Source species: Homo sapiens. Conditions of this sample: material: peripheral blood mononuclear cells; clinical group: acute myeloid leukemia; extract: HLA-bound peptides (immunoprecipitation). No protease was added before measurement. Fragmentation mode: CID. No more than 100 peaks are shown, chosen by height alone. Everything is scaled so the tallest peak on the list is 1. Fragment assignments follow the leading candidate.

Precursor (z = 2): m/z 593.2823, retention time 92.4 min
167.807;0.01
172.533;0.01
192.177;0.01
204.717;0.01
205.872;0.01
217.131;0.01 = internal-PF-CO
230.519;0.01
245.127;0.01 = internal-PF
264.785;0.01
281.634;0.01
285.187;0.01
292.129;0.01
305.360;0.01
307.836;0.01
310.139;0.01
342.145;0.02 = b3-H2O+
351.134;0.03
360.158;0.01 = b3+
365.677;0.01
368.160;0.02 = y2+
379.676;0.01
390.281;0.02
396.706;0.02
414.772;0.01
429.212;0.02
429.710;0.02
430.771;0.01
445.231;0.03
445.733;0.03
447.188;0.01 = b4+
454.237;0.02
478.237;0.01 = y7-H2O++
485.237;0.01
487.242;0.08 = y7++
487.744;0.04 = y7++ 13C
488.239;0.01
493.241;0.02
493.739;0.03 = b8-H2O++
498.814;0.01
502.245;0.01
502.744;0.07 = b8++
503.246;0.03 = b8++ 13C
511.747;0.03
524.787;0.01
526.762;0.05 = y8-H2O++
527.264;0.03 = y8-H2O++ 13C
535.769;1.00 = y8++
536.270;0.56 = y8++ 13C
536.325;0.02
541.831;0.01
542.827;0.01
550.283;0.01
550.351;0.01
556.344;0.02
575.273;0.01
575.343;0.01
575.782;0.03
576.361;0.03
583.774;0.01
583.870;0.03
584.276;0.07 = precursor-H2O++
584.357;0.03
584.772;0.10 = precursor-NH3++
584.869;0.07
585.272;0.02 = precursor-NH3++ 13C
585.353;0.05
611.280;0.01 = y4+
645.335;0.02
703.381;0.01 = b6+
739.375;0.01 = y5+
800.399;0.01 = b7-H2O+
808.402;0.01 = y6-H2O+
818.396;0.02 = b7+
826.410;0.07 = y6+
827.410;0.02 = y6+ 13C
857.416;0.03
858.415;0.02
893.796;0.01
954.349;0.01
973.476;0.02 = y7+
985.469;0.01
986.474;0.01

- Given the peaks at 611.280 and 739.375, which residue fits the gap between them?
  A difference of 128.095 is observed; it matches lysine (K), residue mass 128.095.

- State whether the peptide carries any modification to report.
  Modifications to report: none.

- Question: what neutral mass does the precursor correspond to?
  1184.550 Da, found by subtracting 1.00728 from the m/z and multiplying the difference by 2.

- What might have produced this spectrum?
  DPFSKKDWY
Confidence in the match: 99%

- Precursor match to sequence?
  The expected m/z is 593.2824, making the error -0.1 ppm.

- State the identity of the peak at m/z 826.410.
  That peak, m/z 826.410, is y6+: the last 6 residues (SKKDWY), charge 1+.

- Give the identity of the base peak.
  The ion y8++ gives the peak at m/z 535.769; it corresponds to the last 8 residues (PFSKKDWY), charge 2+.

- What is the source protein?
  Small ribosomal subunit protein eS1 (RPS3A, P61247), residues 23 to 31.